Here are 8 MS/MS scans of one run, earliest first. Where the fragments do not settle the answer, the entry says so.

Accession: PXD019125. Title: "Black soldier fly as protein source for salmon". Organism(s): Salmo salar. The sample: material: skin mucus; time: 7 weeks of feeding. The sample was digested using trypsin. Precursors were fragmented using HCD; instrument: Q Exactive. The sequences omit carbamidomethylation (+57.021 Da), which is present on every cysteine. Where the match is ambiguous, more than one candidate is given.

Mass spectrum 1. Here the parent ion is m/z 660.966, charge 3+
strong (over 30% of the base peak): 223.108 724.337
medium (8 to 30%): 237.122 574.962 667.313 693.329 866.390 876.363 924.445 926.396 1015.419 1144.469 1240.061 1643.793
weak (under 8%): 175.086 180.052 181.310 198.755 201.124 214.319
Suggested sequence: SYGGSRGSSSMSLGGGYQSR (highly likely, 90%)
Matched peaks: {"667.313": "y6", "724.337": "y7", "924.445": "y9", "926.396": "b10", "1144.469": "b12", "223.108": "a2", "201.124": "int SL"}

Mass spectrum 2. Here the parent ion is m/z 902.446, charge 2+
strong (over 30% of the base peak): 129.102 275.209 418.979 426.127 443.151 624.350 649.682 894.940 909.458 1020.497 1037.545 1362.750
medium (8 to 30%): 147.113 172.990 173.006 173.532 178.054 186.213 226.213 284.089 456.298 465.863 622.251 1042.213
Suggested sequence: [Acetyl]-GDNNPVKQGVESFDKK (highly likely, 90%)
Matched peaks: {"147.113": "y1", "275.209": "y2", "909.458": "y8", "1037.545": "y9", "443.151": "b4", "129.102": "y1-H2O", "1020.497": "y9-NH3", "426.127": "b4-NH3", "622.251": "b6-NH3"}

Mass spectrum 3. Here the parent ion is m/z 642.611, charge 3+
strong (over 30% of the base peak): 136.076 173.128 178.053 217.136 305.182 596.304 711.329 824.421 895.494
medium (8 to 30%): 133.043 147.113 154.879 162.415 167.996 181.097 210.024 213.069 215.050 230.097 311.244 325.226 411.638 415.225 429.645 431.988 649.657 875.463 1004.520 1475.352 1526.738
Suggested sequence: CPTCDHSLMLDYQTGK (highly likely, 90%)
Matched peaks: {"147.113": "y1", "305.182": "y3", "596.304": "y5", "711.329": "y6", "824.421": "y7", "429.645": "b7(2+)", "133.043": "a1", "230.097": "a2", "136.076": "immonium Y"}

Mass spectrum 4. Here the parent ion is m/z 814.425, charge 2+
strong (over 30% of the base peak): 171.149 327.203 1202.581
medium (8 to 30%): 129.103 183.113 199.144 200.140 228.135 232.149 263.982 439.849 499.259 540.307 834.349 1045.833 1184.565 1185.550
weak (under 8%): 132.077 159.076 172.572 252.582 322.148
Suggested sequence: VVQVPFDSSGLHTNK (highly likely, 90%)
Matched peaks: {"499.259": "y4", "1202.581": "y11", "199.144": "b2", "327.203": "b3", "129.103": "y1-H2O", "1184.565": "y11-H2O", "1185.550": "y11-NH3", "171.149": "a2", "200.140": "int VQ-CO", "228.135": "int VQ"}

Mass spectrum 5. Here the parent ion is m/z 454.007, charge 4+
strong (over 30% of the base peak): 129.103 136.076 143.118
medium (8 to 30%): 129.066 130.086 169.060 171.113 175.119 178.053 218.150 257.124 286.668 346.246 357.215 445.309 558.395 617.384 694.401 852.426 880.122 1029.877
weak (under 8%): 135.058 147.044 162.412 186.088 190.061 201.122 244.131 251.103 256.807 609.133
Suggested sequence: AVAGQLDKLDEDLVKAK (highly likely, 90%)
Matched peaks: {"218.150": "y2", "346.246": "y3", "445.309": "y4", "558.395": "y5", "171.113": "b2", "129.103": "y1-H2O", "130.086": "y1-NH3", "201.122": "y2-NH3", "143.118": "a2", "129.066": "int AG", "186.088": "int GQ", "244.131": "int DK", "257.124": "int AGQ", "357.215": "int LDK"}

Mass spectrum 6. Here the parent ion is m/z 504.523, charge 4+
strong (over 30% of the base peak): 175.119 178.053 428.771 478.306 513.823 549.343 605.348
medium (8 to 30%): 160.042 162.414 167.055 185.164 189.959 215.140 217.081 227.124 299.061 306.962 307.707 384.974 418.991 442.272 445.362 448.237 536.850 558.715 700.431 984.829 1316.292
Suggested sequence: GAMKGAGTDEAAVIEVLARR (highly likely, 90%)
Matched peaks: {"175.119": "y1", "307.707": "y5(2+)", "428.771": "y7(2+)", "478.306": "y8(2+)", "513.823": "y9(2+)", "549.343": "y10(2+)", "605.348": "y11-NH3(2+)", "217.081": "int TD"}

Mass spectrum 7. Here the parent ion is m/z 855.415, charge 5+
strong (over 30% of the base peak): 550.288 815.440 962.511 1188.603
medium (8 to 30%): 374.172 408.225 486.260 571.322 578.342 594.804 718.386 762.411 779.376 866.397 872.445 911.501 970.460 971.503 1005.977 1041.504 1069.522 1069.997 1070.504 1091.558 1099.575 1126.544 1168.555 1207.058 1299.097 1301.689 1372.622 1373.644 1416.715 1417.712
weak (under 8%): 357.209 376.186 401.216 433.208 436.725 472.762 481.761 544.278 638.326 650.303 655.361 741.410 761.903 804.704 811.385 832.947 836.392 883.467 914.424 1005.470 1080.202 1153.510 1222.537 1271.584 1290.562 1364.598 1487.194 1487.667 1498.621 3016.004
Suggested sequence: AGLKAHYMVQPLAFHTPDCNCQGFIDLPEFPFGLEPR (almost certain, 99%)
Matched peaks: {"401.216": "y3", "571.322": "y5", "718.386": "y6", "815.440": "y7", "408.225": "y7(2+)", "962.511": "y8", "481.761": "y8(2+)", "1091.558": "y9", "1188.603": "y10", "594.804": "y10(2+)", "1301.689": "y11", "1416.715": "y12", "1373.644": "y23(2+)", "578.342": "b6", "741.410": "b7", "872.445": "b8", "436.725": "b8(2+)", "971.503": "b9", "486.260": "b9(2+)", "1099.575": "b10", "550.288": "b10(2+)", "655.361": "b12(2+)", "832.947": "b15(2+)", "883.467": "b16(2+)", "1069.522": "b19(2+)", "1126.544": "b20(2+)", "804.704": "b21(3+)", "1299.097": "b23(2+)", "866.397": "b23(3+)", "1372.622": "b24(2+)", "472.762": "y8-H2O(2+)", "1364.598": "y23-H2O(2+)", "1290.562": "b23-NH3(2+)", "374.172": "int PEF", "376.186": "int FID", "433.208": "int GFID", "544.278": "int PFGLE", "1417.712": "y12+i"}

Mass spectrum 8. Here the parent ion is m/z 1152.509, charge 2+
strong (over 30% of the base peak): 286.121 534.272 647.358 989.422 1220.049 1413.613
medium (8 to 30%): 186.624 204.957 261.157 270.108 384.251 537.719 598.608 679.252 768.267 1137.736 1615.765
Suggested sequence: VLDPGMFMDNCVYDICINK (about even, 60%)
Matched peaks: {"261.157": "y2", "534.272": "y4", "647.358": "y5", "1413.613": "y11", "270.108": "int DPG", "286.121": "int PGM"}